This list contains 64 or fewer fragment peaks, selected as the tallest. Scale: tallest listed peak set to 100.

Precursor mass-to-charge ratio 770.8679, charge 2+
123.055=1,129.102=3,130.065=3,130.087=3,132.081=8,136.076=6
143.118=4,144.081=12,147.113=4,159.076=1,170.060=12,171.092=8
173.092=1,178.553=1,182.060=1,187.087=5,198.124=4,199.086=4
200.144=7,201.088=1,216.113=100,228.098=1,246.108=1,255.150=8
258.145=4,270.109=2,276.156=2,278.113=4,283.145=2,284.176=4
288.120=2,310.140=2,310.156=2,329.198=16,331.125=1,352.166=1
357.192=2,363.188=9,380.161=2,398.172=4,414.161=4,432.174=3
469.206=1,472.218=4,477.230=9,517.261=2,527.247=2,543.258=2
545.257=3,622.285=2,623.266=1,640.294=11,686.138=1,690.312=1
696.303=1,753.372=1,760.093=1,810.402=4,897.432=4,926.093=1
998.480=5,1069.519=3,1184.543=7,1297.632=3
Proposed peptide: [Carbamidomethyl]-WIDATSGIYNSEK
Confidence in the match: 85%
Modifications: carbamidomethylation on the N-terminus
Explained intensity: 64%
Annotation:
123.055=1 (n/a),129.102=3 (y1-H2O+),130.065=3 (n/a),130.087=3 (y1-NH3+),132.081=8 (n/a),136.076=6 (imm(Y))
143.118=4 (n/a),144.081=12 (n/a),147.113=4 (y1+),159.076=1 (n/a),170.060=12 (n/a),171.092=8 (n/a)
173.092=1 (AT internal),178.553=1 (n/a),182.060=1 (n/a),187.087=5 (n/a),198.124=4 (n/a),199.086=4 (n/a)
200.144=7 (n/a),201.088=1 (n/a),216.113=100 (a1+),228.098=1 (TSG-H2O internal),246.108=1 (TSG internal),255.150=8 (n/a)
258.145=4 (y2-H2O+),270.109=2 (DAT-H2O internal),276.156=2 (y2+),278.113=4 (YN internal),283.145=2 (n/a),284.176=4 (n/a)
288.120=2 (DAT internal),310.140=2 (n/a),310.156=2 (n/a),329.198=16 (a2+),331.125=1 (NSE internal),352.166=1 (n/a)
357.192=2 (b2+),363.188=9 (y3+),380.161=2 (n/a),398.172=4 (n/a),414.161=4 (n/a),432.174=3 (n/a)
469.206=1 (n/a),472.218=4 (b3+),477.230=9 (y4+),517.261=2 (n/a),527.247=2 (n/a),543.258=2 (b4+)
545.257=3 (n/a),622.285=2 (y5-H2O+),623.266=1 (y5-NH3+),640.294=11 (y5+),686.138=1 (n/a),690.312=1 (n/a)
696.303=1 (n/a),753.372=1 (y6+),760.093=1 (n/a),810.402=4 (y7+),897.432=4 (y8+),926.093=1 (n/a)
998.480=5 (y9+),1069.519=3 (y10+),1184.543=7 (y11+),1297.632=3 (y12+)

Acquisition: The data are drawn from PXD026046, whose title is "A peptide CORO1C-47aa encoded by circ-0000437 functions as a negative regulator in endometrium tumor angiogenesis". Taxonomy: Homo sapiens. Sample details: strain: Ishikawa; material: cells; treatment: anti-HA immunoprecipitation. Proteolysis: trypsin. Mass spectrometer LTQ Orbitrap Elite, fragmentation HCD.